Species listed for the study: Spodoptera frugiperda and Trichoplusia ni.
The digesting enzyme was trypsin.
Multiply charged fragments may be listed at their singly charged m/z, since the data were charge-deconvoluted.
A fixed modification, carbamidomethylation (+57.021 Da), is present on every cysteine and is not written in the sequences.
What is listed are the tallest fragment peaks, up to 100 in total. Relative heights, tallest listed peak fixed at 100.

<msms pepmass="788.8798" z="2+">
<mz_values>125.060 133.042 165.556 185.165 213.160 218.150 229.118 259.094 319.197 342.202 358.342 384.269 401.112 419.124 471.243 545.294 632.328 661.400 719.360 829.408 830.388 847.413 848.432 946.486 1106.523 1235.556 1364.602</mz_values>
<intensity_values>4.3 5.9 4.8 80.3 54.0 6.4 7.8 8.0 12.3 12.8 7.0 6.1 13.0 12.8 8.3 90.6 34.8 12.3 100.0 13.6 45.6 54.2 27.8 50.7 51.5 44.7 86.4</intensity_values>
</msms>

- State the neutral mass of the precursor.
  The neutral mass is 1575.745 Da, from (m/z − 1.00728) × 2.

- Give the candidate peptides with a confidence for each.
  IVEECVQSSPETAK
Match probability: 0.99

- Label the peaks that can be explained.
  * 133.042 = C(cam) immonium
* 185.165 = a2
* 213.160 = b2
* 218.150 = y2
* 229.118 = internal-VE
* 259.094 = internal-EE
* 319.197 = y3
* 342.202 = b3
* 401.112 = internal-EEC-H2O
* 419.124 = internal-EEC
* 471.243 = b4
* 545.294 = y5
* 632.328 = y6
* 719.360 = y7
* 829.408 = y8-H2O
* 830.388 = y8-NH3
* 847.413 = y8
* 946.486 = y9
* 1106.523 = y10
* 1235.556 = y11
* 1364.602 = y12

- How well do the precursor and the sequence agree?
  By calculation the m/z is 788.8798, which means an error of 0.0 ppm.

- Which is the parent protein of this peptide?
  Nesprin-1-like isoform X1 (LOC113497210, A0A7E5VVT2, Trichoplusia ni), residues 13503 to 13516.

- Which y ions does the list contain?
  y2, y3, y5, y6, y7, y8, y9, y10, y11 and y12.

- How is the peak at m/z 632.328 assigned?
  The peak at m/z 632.328 is y6: the last 6 residues (SPETAK), charge 1+.